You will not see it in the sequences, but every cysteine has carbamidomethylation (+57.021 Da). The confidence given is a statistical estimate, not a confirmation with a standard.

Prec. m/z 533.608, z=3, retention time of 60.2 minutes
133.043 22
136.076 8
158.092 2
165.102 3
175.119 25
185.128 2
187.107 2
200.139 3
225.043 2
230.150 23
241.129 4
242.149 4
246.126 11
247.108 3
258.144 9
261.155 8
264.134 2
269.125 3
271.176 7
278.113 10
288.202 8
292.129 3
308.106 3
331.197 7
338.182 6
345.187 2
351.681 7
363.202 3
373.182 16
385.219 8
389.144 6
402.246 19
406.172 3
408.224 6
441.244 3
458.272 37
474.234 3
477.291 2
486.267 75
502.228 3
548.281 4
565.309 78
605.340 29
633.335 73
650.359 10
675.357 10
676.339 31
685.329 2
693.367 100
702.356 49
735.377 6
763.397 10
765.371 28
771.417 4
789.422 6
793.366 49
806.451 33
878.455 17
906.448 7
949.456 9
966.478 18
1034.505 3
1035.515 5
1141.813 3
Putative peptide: RESIFCIQYNIR
Certainty: very high
Also possible: none found
Modified residues: only the fixed ones; Calculated mass: 1597.8035 Da; Share of listed intensity explained: 77%; Bonds covered: 9 of 11; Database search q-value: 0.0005; Measured neutral mass: 1597.802 Da; Residues whose order the peaks leave open: R1-S3
Annotation:
mz,ion
693.367,y5
565.309,y4
486.267,b4
633.335,b5
793.366,b6
458.272,a4
806.451,y6
676.339,y5-17
605.340,a5
765.371,a6
175.119,y1
133.043,immonium C(cam)
402.246,y3
966.478,y7
878.455,a7
373.182,b3
278.113,internal-YN
949.456,y7-17
385.219,y3-17
288.202,y2
136.076,immonium Y
271.176,y2-17
906.448,b7
789.422,y6-17
242.149,internal-IQ
548.281,y4-17
406.172,internal-QYN
1034.505,b8
308.106,internal-FC
269.125,b2-17
292.129,internal-QY
158.092,y1-17
264.134,internal-QY-28
345.187,a3

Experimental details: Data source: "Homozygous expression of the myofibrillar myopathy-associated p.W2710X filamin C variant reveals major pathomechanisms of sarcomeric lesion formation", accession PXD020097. The sample analysed here came from Mus musculus. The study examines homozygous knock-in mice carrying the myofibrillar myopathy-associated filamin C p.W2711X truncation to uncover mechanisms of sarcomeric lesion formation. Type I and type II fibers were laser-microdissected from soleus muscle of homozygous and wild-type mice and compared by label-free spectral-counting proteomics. Experimental condition: material: soleus muscle fiber sarcoplasm, laser-microdissected; extract: tryptic digest. The peptides come from proteins digested with trypsin. Data were collected on Q Exactive.